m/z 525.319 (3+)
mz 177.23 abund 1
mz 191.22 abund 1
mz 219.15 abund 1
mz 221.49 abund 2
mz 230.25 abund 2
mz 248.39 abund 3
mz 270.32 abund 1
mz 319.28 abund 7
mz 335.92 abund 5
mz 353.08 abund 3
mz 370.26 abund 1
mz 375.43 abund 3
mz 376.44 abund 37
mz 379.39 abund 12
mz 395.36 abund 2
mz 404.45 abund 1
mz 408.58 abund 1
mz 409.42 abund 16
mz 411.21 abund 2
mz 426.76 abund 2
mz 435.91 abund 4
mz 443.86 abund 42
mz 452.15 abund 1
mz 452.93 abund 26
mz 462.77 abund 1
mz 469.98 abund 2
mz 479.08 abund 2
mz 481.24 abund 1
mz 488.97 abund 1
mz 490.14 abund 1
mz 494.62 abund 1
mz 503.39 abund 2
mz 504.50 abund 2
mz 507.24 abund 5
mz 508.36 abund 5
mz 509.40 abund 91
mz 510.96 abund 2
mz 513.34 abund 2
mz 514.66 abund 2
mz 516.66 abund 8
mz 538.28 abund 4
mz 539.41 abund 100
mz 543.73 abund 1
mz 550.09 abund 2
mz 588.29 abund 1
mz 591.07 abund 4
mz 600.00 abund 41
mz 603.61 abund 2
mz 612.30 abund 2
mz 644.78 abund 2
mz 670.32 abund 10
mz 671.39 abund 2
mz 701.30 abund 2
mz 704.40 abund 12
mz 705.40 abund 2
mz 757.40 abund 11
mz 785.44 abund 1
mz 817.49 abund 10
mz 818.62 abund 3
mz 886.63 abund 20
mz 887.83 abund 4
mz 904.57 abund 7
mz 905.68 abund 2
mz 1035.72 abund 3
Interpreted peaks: 539.41 [y2], 509.40 [b7-H2O^2], 443.86 [b6-H2O^2], 600.00 [b8^2], 376.44 [y1], 452.93 [b6^2], 886.63 [b6-H2O], 409.42 [b5^2], 379.39 [y4^2], 704.40 [b4], 757.40 [y4], 817.49 [b5], 670.32 [y3], 904.57 [b6], 335.92 [y3^2], 435.91 [y5^2], 1035.72 [b7], 818.62 [b5 iso1], 705.40 [b4 iso1], 426.76 [y5-H2O^2], 905.68 [b6 iso1], 671.39 [y3 iso1]
Proposed sequence: (tmt)-TIFIISMYK(tmt)
ID confidence: secure
Modified residues: a TMT 6/10/11-plex tag on the N-terminus and a TMT 6/10/11-plex tag on K9; Chemical formula: C70[13C]8H126N12[15N]2O17S; Calculated monoisotopic mass: 1572.9355 Da; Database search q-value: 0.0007; Source protein: Interleukin-18 (IL18, Q14116); Residues: 81-89; Species: Homo sapiens; Order not shown by the fragments: T1-I4

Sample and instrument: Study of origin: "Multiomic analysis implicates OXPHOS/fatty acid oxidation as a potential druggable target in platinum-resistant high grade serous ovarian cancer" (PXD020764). The material is from Homo sapiens. Sample conditions: material: cells; health: high grade serous ovarian cancer; extract: acetyl-lysine peptide enrichment (acetylome); multiplexed conditions: cell line pairs (platinum-sensitive and resistant), carboplatin 8 h, 24 h or vehicle, plus bridge channel. Proteins were cut into peptides with trypsin. Acquisition: CID on Orbitrap Fusion. Fragment masses are of low resolution, good to about 0.5 m/z.